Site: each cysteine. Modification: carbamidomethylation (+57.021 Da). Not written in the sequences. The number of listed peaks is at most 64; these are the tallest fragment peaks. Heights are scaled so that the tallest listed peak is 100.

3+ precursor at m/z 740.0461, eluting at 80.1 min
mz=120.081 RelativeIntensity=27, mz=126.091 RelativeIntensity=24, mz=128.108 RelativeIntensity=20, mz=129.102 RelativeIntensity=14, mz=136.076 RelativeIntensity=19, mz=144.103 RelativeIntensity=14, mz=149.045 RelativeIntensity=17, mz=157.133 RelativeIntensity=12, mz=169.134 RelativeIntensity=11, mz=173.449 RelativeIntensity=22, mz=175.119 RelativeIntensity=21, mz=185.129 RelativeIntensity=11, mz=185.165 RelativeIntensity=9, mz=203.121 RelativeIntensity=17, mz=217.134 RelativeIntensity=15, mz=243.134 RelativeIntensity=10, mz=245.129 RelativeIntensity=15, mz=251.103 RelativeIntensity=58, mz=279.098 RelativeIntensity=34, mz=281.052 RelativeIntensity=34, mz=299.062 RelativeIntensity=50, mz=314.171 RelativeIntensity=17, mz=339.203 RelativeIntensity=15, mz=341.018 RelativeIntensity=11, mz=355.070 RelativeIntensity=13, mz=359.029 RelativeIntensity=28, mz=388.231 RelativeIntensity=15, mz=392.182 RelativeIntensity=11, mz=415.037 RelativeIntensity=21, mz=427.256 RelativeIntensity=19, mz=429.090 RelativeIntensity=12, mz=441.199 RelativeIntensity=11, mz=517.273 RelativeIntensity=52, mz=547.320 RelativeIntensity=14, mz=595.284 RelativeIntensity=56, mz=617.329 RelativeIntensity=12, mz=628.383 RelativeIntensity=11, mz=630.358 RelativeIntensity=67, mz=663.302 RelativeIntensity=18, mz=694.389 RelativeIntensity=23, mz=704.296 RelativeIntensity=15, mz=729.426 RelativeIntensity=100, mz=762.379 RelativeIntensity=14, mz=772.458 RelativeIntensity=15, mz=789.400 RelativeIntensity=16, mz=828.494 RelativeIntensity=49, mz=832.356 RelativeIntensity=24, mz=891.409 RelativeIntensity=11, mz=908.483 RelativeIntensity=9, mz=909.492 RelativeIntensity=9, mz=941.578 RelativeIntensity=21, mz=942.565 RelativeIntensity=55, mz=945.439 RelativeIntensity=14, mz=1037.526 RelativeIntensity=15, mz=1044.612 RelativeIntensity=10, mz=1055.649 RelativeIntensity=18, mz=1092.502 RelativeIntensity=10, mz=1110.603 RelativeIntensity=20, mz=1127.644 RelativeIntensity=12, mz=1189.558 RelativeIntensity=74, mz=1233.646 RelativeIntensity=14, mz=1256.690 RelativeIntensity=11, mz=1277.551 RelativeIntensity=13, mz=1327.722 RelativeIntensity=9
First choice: no reliable match

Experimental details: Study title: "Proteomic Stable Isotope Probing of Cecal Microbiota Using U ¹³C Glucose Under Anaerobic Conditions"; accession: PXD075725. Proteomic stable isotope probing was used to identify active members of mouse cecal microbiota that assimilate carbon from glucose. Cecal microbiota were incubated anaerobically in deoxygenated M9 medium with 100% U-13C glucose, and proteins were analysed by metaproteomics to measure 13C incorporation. Recorded for this sample: organism: mouse cecal microbiota; treatment: 100% U-13C glucose labelling; medium: deoxygenated M9 medium with 0.3 g/L sodium thioglycolate; setting: anaerobic incubation. Protease used: trypsin. Spectra were acquired by HCD fragmentation; the instrument was Orbitrap Fusion Lumos.